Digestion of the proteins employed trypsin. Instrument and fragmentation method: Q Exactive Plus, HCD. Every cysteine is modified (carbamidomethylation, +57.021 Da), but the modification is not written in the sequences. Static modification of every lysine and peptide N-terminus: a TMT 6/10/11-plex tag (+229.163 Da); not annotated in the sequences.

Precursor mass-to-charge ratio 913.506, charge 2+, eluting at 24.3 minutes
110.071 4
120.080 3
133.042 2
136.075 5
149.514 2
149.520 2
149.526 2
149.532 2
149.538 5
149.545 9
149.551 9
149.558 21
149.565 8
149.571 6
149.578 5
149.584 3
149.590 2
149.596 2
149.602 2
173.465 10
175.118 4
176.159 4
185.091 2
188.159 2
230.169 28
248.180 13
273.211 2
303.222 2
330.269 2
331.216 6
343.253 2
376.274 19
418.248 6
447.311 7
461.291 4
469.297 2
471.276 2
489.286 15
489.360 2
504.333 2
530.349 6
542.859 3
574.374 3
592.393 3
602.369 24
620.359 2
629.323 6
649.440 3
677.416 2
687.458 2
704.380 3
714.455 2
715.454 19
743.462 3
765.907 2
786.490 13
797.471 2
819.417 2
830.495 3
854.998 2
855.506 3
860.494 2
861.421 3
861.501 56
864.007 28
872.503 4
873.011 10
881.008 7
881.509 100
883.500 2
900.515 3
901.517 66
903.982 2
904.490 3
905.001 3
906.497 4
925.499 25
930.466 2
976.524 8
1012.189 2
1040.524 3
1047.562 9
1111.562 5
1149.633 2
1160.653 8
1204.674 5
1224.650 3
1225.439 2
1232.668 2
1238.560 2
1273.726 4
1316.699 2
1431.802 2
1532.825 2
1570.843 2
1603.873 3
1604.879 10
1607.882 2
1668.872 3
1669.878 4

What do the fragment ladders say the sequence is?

A neutral mass of 1824.997 Da follows from the precursor at m/z 913.506 with charge 2+.

y ions in order from the C-terminus, measured from water plus a proton (19.018):
y1 376.274: +357.256 = K(+229.16)
y2 447.311: +71.037 = A
y? 925.499: +478.188 = a stretch of undetermined residues
y? 1040.524: +115.025 = D
y? 1111.562: +71.038 = A
y? 1224.650: +113.088 = L/I
From the last y ion to the whole peptide (MH+): 601.35 = a stretch of undetermined residues

Beginning at a proton (1.007), read the b ions from the N-terminus:
b1 331.216: +330.209 = T with the terminal +229.16
b2 418.248: +87.032 = S
b3 489.286: +71.038 = A
b4 602.369: +113.083 = L/I
b5 715.454: +113.085 = L/I
b6 786.490: +71.036 = A
b7 901.517: +115.027 = D
b? 1232.668: +331.151 = a stretch of undetermined residues
Final b -> MH+ less water: 575.33 = a stretch of undetermined residues

Across the two ladders, b 1232.668 to the complement of y 447.311: 147.03 = M(+15.99)

These singly charged ions give only part of the sequence: TSALLAD<gap 331.151>M(+15.99)AK. L is written for L/I.

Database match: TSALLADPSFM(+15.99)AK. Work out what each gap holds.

Gap 331.151 -> PSF (331.153)
Calculated mass 1825.006 Da; observed 1824.997 Da.

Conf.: 0.99
Annotation: 120.080: F immonium; 230.169: whole tag; 303.222: a1; 331.216: b1; 376.274: y1; 418.248: b2; 447.311: y2; 461.291: a3; 471.276: b3-H2O; 489.286: b3; 530.349: y3-CH4SO; 574.374: a4; 602.369: b4; 677.416: y4-CH4SO; 687.458: a5; 715.454: b5; 786.490: b6; 861.501: y6-CH4SO; 881.509: prec-CH4SO²⁺; 883.500: b7-H2O; 901.517: b7; 905.001: prec-NH3²⁺; 925.499: y6; 976.524: y7-CH4SO; 1040.524: y7; 1047.562: y8-CH4SO; 1111.562: y8; 1160.653: y9-CH4SO; 1204.674: a10; 1224.650: y9; 1232.668: b10; 1273.726: y10-CH4SO; 1431.802: y12-CH4SO